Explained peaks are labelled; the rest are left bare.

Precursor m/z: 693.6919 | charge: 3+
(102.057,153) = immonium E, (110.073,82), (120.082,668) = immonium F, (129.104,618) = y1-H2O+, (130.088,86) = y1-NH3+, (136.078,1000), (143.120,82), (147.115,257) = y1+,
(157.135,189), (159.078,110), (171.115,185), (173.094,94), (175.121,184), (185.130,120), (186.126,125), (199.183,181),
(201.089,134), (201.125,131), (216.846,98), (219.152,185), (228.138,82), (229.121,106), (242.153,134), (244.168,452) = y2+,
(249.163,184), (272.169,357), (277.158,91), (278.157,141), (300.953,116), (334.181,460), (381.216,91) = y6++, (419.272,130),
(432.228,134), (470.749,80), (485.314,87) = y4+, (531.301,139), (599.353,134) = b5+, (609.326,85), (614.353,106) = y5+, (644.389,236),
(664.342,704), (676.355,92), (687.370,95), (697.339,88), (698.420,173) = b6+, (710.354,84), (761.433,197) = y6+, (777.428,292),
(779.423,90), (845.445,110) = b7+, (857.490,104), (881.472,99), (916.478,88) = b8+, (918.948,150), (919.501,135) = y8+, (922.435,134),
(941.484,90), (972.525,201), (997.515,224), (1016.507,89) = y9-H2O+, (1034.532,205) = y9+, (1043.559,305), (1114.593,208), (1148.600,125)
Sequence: LKDLEVM[Oxidation]AEDGTFEQLPK [99%]
Modifications: oxidation on M7; Theoretical neutral mass: 2078.0242 Da; Share of listed intensity explained: 30%; Bond coverage: 11 of 17; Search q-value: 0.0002; Measured neutral mass: 2078.054 Da; Order not shown by the fragments: L1-E5, G11-T12, Q15-L16

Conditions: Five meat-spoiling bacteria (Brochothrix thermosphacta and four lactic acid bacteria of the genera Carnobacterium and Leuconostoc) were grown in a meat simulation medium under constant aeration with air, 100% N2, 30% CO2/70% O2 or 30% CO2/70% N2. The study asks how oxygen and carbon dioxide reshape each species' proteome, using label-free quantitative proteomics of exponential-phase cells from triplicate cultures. Recorded for this sample: material: bacterial cells; medium: meat simulation medium; time: exponential growth phase. Protease: trypsin. Measured on Q Exactive HF-X (HCD).